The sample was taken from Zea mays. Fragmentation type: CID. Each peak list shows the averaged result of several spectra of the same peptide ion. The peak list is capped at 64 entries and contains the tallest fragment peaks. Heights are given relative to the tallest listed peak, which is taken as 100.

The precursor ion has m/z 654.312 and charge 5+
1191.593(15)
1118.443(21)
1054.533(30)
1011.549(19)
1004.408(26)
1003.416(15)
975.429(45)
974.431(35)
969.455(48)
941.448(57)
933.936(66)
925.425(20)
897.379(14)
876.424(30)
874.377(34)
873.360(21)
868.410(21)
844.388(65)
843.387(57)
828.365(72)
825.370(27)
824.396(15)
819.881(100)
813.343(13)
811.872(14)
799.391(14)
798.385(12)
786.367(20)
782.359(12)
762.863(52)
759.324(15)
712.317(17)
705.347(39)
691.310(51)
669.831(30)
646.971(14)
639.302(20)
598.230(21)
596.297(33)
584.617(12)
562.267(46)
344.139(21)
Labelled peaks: 819.881 (y14++), 828.365 (y7+), 933.936 (y16++), 941.448 (y8+), 762.863 (y13++), 691.310 (y6+), 969.455 (y17++), 562.267 (y5+), 705.347 (y12++), 596.297 (y10++), 669.831 (y11++), 876.424 (y15++), 1054.533 (y9+), 344.139 (b3+), 925.425 (y16-NH3++), 1191.593 (y10+), 584.617 (y15+++)
Sequences that fit: {"VDEYITHNMNLADINDAFHLLHEGGC(+57.02)LR": "99%"}
PTMs: carbamidomethylation on C26; Explained intensity: 55%; Bond coverage: 14 of 27; Residues the ladder does not order: V1-E3, Y4-L11, G24-R28